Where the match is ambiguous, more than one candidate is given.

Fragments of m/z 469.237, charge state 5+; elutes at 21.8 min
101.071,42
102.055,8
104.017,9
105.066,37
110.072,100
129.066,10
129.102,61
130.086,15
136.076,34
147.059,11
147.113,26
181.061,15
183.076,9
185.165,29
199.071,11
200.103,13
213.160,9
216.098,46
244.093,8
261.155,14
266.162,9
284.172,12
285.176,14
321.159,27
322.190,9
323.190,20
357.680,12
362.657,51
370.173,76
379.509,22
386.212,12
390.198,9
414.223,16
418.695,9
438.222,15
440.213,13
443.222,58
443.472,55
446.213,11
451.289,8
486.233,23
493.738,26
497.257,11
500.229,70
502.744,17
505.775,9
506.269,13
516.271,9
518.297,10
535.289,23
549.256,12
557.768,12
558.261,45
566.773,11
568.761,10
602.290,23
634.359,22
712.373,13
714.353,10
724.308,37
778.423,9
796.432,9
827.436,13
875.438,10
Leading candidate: SQN[Deamidated]QVRIPSQAQEYGHKENK
Match confidence: 65%
Not ruled out: SQNQ[Deamidated]VRIPSQAQEYGHKENK [35%]
Positional isomers that this scan does not fully resolve.
Taxon: Homo sapiens
Neutral mass: 2341.149 Da
Peak annotations (top candidate):
- 101.07: Q immonium
- 102.06: E immonium
- 110.07: H immonium
- 129.10: y1-18
- 130.09: y1-17
- 136.08: Y immonium
- 147.11: y1
- 199.07: b2-17
- 216.10: b2
- 261.16: y2
- 357.68: b6^2
- 390.20: y3
- 414.22: b7^2
- 438.22: y7^2
- 493.74: y8-18^2
- 497.26: b9-18^2
- 502.74: y8^2
- 506.27: b9^2
- 518.30: y4
- 557.77: y9-18^2
- 566.77: y9^2
- 602.29: y10^2
- 712.37: y6
- 714.35: b6
- 827.44: b7
- 875.44: y7

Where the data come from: In terms of species, the sample is from Homo sapiens. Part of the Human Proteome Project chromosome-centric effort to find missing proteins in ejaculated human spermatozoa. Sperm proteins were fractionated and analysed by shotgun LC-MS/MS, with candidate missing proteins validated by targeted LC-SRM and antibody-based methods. Conditions of this sample: material: ejaculated spermatozoa. The enzyme used for digestion was trypsin. Acquired with HCD fragmentation.